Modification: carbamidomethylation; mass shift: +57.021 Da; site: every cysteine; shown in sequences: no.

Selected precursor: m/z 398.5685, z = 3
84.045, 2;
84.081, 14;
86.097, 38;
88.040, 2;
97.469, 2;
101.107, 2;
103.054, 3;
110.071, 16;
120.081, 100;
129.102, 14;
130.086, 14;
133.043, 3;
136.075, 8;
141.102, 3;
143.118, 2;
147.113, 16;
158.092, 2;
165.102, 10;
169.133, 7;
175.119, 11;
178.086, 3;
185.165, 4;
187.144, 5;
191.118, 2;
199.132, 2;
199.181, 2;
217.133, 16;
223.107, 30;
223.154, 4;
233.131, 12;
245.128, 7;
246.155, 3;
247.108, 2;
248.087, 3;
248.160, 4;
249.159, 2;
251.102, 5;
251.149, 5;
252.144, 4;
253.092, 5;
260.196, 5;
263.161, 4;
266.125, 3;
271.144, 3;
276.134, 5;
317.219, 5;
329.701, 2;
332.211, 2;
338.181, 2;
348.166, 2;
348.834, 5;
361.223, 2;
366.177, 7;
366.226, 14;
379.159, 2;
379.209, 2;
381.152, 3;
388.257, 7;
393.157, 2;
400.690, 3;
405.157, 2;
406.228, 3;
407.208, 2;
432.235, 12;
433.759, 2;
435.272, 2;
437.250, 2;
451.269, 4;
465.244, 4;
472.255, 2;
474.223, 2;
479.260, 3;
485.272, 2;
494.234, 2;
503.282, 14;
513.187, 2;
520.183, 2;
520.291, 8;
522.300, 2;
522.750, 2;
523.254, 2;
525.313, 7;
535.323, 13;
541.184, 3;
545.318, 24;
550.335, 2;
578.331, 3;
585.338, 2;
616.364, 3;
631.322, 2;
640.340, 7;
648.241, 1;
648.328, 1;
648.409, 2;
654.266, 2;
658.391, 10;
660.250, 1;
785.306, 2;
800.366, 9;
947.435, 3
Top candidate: VLDHLIPGTTK
Assignment confidence: very high
Monoisotopic mass: 1192.6816 Da; Precursor error: +1.8 ppm; Intensity explained: 25%; Backbone bonds with an ion: 7 of 10; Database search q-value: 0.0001; Protein: Mitochondrial inner membrane protein Mpv17 (Mpv17, P19258); Taxon: Mus musculus; Neutral mass: 1192.684 Da
Labelled peaks: K-NH3 immonium = 84.08; L/I immonium = 86.10; D immonium = 88.04; K immonium = 101.11; H immonium = 110.07; y1-H2O = 129.10; y1-NH3 = 130.09; y1 = 147.11; a2 = 185.17; y2 = 248.16; y5++ = 252.14; y4 = 406.23; y8++ = 433.76; a4 = 437.25; b4 = 465.24; y5-H2O = 485.27; y5 = 503.28; a5 = 550.34; b5 = 578.33; y6 = 616.36

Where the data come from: The sample comes from Mus musculus. Sample details: genotype: wild type. Proteins were digested with trypsin. Which instrument and fragmentation? Q Exactive Plus and HCD.